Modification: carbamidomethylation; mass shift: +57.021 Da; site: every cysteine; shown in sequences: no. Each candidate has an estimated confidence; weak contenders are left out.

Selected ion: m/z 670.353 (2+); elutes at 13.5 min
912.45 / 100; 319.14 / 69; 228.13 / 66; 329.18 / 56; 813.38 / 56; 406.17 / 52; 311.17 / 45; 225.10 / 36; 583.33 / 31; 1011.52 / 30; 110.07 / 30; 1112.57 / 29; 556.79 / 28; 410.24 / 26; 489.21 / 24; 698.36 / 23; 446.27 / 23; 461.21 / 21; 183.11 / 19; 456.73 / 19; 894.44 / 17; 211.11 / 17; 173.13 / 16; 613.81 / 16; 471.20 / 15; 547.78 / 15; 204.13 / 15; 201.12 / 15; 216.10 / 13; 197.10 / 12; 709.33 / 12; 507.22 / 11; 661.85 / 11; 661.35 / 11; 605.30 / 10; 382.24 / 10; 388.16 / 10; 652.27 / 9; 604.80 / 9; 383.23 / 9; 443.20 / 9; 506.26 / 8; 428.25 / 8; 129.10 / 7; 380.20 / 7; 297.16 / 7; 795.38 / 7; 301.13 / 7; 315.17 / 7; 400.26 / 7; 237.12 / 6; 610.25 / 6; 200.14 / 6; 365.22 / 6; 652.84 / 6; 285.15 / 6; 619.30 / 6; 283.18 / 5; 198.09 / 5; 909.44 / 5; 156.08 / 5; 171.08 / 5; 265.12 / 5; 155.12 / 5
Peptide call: LNTVVDDHK[GG]GK
Posterior probability: 0.98
Modified residues: a diglycine remnant of ubiquitin on K9 | Molecular formula: C56H94N18O20 | Calculated mass: 1338.6892 Da | Share of listed intensity explained: 68% | From protein: Uncharacterized conserved protein (A0A0F7SU80) | Organism: Phaffia rhodozyma | Measured neutral mass: 1338.691 Da | Cleavage: one end was not made by the enzyme
Peak labels:
912.45 / 100 [y7]; 319.14 / 69 [unknown]; 228.13 / 66 [b2]; 329.18 / 56 [b3]; 813.38 / 56 [y6]; 406.17 / 52 [unknown]; 311.17 / 45 [b3-H2O]; 225.10 / 36 [unknown]; 583.33 / 31 [y4]; 1011.52 / 30 [y8]; 110.07 / 30 [immonium H]; 1112.57 / 29 [y9]; 556.79 / 28 [y9++]; 410.24 / 26 [b4-H2O]; 489.21 / 24 [unknown]; 698.36 / 23 [y5]; 446.27 / 23 [y3]; 461.21 / 21 [unknown]; 183.11 / 19 [int(TV-H2O)]; 456.73 / 19 [y7++]; 894.44 / 17 [unknown]; 211.11 / 17 [b2-NH3]; 173.13 / 16 [int(TV-CO)]; 613.81 / 16 [y10++]; 471.20 / 15 [unknown]; 547.78 / 15 [y9-H2O++]; 204.13 / 15 [y2]; 201.12 / 15 [int(TV)]; 216.10 / 13 [int(NT)]; 197.10 / 12 [unknown]; 709.33 / 12 [unknown]; 507.22 / 11 [unknown]; 661.85 / 11 [prec-H2O++ isotope]; 661.35 / 11 [prec-H2O++]; 605.30 / 10 [y10-NH3++]; 382.24 / 10 [unknown]; 388.16 / 10 [unknown]; 652.27 / 9 [unknown]; 604.80 / 9 [y10-H2O++]; 383.23 / 9 [unknown]; 443.20 / 9 [unknown]; 506.26 / 8 [y8++]; 428.25 / 8 [b4]; 129.10 / 7 [y1-H2O]; 380.20 / 7 [int(HK[GG])]; 297.16 / 7 [int(NTV-H2O)]; 795.38 / 7 [y6-H2O]; 301.13 / 7 [unknown]; 315.17 / 7 [int(NTV)]; 400.26 / 7 [a4]; 237.12 / 6 [unknown]; 610.25 / 6 [int(DDHK[GG])]; 200.14 / 6 [a2]; 365.22 / 6 [unknown]; 652.84 / 6 [unknown]; 285.15 / 6 [unknown]; 619.30 / 6 [unknown]; 283.18 / 5 [unknown]; 198.09 / 5 [int(NT-H2O)]; 909.44 / 5 [unknown]; 156.08 / 5 [unknown]; 171.08 / 5 [unknown]; 265.12 / 5 [unknown]; 155.12 / 5 [unknown]

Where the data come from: Material from Phaffia rhodozyma was analysed. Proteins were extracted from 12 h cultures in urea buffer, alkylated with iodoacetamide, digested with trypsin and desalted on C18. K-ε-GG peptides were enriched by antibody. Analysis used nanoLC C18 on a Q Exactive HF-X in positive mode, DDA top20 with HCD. Sample conditions: strain: CBS 6938; genotype: wild type; material: cells; time: 12 h culture; extract: K-ε-GG ubiquitin remnant peptide enrichment. The proteins underwent trypsin digestion. The instrument was Q Exactive HF-X, and the fragmentation method was HCD.